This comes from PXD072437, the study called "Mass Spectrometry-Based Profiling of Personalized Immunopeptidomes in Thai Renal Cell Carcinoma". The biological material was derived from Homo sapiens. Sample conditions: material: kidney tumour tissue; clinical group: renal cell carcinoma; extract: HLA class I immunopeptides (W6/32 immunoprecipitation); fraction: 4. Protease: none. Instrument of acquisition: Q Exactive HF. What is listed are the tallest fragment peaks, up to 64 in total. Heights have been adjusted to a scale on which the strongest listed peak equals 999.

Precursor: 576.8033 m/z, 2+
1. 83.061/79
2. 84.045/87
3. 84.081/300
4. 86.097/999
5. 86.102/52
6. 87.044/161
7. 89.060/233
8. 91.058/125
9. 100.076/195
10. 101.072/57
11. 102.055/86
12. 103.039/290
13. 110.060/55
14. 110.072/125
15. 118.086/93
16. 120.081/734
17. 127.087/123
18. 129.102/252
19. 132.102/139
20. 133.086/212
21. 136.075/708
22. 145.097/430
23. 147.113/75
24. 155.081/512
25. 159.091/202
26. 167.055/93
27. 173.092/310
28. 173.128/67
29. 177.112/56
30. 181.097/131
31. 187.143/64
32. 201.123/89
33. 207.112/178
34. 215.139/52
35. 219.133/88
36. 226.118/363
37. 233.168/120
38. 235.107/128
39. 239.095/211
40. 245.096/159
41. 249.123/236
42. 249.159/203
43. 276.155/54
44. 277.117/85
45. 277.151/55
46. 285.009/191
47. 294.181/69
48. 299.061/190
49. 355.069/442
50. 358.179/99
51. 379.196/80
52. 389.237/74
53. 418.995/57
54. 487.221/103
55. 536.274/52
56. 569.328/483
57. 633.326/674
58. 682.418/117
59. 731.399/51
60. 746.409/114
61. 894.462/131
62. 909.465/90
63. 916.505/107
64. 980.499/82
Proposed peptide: ATAYLPM(ox)LEK
Conf.: very strong
Chemical formula: C52H85N11O16S; Calculated mass: 1151.5896 Da; Mass error: +2.1 ppm; Explained intensity: 49%; Backbone bonds with an ion: 8 of 9; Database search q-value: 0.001; Organism: Homo sapiens; Residues whose order the peaks leave open: A1-T2
Assigned peaks:
| m/z | ion |
|---|---|
| 84.045 | immonium E-H2O |
| 84.081 | immonium K-NH3 |
| 86.097 | immonium L/I |
| 102.055 | immonium E |
| 129.102 | y1-H2O |
| 136.075 | immonium Y |
| 145.097 | a2 |
| 147.113 | y1 |
| 155.081 | b2-H2O |
| 173.092 | b2 |
| 226.118 | b3-H2O |
| 276.155 | y2 |
| 358.179 | internal-LPM(ox) |
| 389.237 | y3 |
| 487.221 | internal-PM(ox)LE |
| 536.274 | y4 |
| 569.328 | y5-CH4SO |
| 633.326 | y5 |
| 746.409 | y6 |
| 909.465 | y7 |
| 916.505 | y8-CH4SO |
| 980.499 | y8 |